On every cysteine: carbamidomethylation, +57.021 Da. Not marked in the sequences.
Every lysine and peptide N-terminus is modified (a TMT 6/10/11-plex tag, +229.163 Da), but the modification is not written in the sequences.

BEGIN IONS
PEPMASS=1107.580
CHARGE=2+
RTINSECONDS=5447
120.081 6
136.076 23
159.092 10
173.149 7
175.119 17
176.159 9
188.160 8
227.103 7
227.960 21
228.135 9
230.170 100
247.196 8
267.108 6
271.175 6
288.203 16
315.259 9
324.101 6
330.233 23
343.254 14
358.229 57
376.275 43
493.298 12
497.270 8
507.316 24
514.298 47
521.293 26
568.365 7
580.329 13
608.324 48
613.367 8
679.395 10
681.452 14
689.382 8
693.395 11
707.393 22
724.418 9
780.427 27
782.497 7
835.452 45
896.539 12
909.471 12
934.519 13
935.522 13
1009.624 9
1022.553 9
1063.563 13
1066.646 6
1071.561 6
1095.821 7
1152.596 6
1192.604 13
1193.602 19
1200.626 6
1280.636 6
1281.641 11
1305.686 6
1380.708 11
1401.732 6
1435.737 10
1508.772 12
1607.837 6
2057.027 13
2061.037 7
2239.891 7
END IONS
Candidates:
- QYSVQVEEIESWMK	0.99
Modifications: only the fixed ones | Elemental formula: C94[13C]8H158N20[15N]2O30S | Monoisotopic mass: 2213.1444 Da | Explained intensity: 60% | Cleavages seen: 13 of 13 | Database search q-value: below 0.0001 | Source protein: Tiggrin (Tig, Q9VMD9) | Protein positions: 1040-1053 | Taxon: Drosophila melanogaster | Residues whose order the peaks leave open: none
Ions assigned: Y immonium (136.076), W immonium (159.092), internal VQ (228.135), tag ion (230.170), a1 (330.233), b1 (358.229), y1 (376.275), a2 (493.298), y2 (507.316), b2 (521.293), a3 (580.329), b3 (608.324), a4 (679.395), b4-18 (689.382), y3 (693.395), b4 (707.393), y4 (780.427), b5 (835.452), y5 (909.471), b6 (934.519), b6 13C (935.522), y6 (1022.553), b7 (1063.563), b8 (1192.604), y8 (1280.636), b9 (1305.686)

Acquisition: Organism: Drosophila melanogaster. Sample details: material: embryos; time: 18-24 h after egg laying; extract: anti-HA immunoprecipitation; mixed conditions: BRWD3-HA IP and Oregon-R control IP, 3 replicates each. Digested with trypsin. The spectra come from Orbitrap Fusion, and fragmentation was by HCD.